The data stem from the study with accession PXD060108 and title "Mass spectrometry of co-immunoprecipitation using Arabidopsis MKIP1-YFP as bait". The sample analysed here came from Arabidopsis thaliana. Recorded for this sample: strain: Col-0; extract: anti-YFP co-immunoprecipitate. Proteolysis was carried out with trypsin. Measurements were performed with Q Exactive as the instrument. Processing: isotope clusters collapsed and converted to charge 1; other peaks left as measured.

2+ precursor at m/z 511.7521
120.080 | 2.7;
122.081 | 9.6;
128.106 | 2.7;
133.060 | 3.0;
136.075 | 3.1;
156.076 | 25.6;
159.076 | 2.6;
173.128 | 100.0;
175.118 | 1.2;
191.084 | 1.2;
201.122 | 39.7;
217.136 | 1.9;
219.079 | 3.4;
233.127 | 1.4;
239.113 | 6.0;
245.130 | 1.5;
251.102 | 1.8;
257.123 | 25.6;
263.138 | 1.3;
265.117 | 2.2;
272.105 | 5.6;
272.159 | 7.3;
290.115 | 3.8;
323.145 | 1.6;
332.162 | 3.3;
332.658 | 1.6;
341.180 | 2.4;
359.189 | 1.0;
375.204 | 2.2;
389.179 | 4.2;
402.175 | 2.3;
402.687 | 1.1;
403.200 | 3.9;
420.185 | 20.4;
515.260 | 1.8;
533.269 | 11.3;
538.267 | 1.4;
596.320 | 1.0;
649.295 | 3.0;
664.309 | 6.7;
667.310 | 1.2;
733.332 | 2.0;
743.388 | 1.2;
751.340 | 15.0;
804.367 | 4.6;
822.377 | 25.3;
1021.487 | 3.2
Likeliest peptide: VTAMDGVSSR
Match confidence: fairly confident
Modified residues: none | Molecular formula: C40H71N13O16S | Matched intensity: 54% | Backbone bonds with an ion: 4 of 9 | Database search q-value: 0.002 | Precursor neutral mass: 1021.490 Da | Residues the ladder does not order: V1-T2, D5-S9
Peak annotations: a2 at 173.128 | y1 at 175.118 | b2 at 201.122 | b3 at 272.159 | a4 at 375.204 | y8-H2O++ at 402.687 | b4 at 403.200 | y7-H2O at 733.332 | y7 at 751.340 | y8-H2O at 804.367 | y8 at 822.377